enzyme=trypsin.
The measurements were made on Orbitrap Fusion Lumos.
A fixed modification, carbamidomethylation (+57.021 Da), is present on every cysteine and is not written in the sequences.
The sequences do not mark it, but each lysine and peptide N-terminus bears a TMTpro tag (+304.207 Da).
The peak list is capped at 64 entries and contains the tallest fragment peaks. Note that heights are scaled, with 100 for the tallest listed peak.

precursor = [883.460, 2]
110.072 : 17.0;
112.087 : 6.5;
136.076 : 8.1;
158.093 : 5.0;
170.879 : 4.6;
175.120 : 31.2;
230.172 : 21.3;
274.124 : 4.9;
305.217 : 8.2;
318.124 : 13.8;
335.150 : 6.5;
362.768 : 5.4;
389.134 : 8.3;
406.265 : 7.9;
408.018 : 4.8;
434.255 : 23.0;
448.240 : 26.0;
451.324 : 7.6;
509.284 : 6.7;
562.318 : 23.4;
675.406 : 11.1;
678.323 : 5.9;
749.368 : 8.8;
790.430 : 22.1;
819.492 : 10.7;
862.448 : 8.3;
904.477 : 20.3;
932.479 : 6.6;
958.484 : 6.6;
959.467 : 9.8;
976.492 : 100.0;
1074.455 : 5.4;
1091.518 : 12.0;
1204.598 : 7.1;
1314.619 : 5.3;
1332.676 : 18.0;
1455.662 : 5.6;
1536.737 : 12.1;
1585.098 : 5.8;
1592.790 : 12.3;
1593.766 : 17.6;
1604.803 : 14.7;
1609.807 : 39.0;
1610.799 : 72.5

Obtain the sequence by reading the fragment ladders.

Precursor m/z = 883.460, charge = 2+, neutral mass = 1764.905 Da.

y fragments, read from the C-terminus, starting with one water and one proton (19.018):
y1 175.120: +156.102 = R
y2 335.150: +160.030 = C(+57.02)
y3 448.240: +113.090 = L/I
y5 678.323: +230.083 = a gap that could be E + T
y6 749.368: +71.045 = A
y7 862.448: +113.080 = L/I
y8 976.492: +114.044 = N
y9 1091.518: +115.026 = D
y10 1204.598: +113.080 = L/I
y11 1332.676: +128.078 = Q
Going from the last y ion to the whole peptide (MH+): 433.24 = E with the terminal +304.21

b series (read from the N-terminus; start 1.007, a proton):
b1 434.255: +433.248 = E with the terminal +304.21
b2 562.318: +128.063 = Q
b3 675.406: +113.088 = L/I
b4 790.430: +115.024 = D
b5 904.477: +114.047 = N

That gives EQLDNLA(230.083 Da)LCR; these steps do not settle the rest. L stands for leucine or isoleucine, which have the same mass.

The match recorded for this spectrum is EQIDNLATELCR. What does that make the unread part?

230.083 = TE (calculated 230.090)
Whole peptide: calculated 1764.900 Da, measured 1764.905.

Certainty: very high, 99%
Fragment matches:
- imm. R-NH3, 112.087
- y1-NH3, 158.093
- y1, 175.120
- internal LC, 274.124
- intact tag, 305.217
- y2-NH3, 318.124
- y2, 335.150
- a1, 406.265
- b1, 434.255
- y3, 448.240
- b2, 562.318
- b3, 675.406
- y5, 678.323
- y6, 749.368
- b4, 790.430
- y7, 862.448
- b5, 904.477
- y8-H2O, 958.484
- y8-NH3, 959.467
- y8, 976.492
- y9, 1091.518
- y10, 1204.598
- y11, 1332.676